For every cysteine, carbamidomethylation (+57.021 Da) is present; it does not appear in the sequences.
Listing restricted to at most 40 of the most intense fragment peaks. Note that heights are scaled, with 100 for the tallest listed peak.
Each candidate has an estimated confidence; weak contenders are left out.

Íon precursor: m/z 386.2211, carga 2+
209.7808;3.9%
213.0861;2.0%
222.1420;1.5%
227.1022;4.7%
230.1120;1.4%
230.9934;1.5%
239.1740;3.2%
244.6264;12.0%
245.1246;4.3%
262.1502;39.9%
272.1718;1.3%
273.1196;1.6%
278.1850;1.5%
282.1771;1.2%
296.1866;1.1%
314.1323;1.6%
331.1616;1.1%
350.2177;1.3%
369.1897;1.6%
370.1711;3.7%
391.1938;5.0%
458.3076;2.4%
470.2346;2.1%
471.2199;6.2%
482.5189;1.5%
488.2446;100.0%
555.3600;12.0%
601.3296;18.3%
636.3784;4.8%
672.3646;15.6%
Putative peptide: VAIPESR - 0.99
Theoretical neutral mass: 770.4287 Da
Bonds covered: 5 of 6
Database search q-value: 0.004
Termini: one end was not made by the enzyme
Residues whose order the peaks leave open: S6-R7
Marked peaks:
y(4): 488.2446
y(2): 262.1502
y(5): 601.3296
y(6): 672.3646
y(4)(2+): 244.6264
y(4)-NH3: 471.2199
y(3): 391.1938
int. PE: 227.1022
y(2)-NH3: 245.1246
y(4)-H2O: 470.2346
int. PES: 314.1323

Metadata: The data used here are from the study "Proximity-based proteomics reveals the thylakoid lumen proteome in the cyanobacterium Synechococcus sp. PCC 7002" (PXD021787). Organisms in this study: Synechococcus sp. and Picosynechococcus sp. PCC 7002. Proteolysis: trypsin. Spectra from Q Exactive HF-X. These are deconvoluted peaks, so an ion of higher charge, the precursor included, can appear at its 1+ m/z.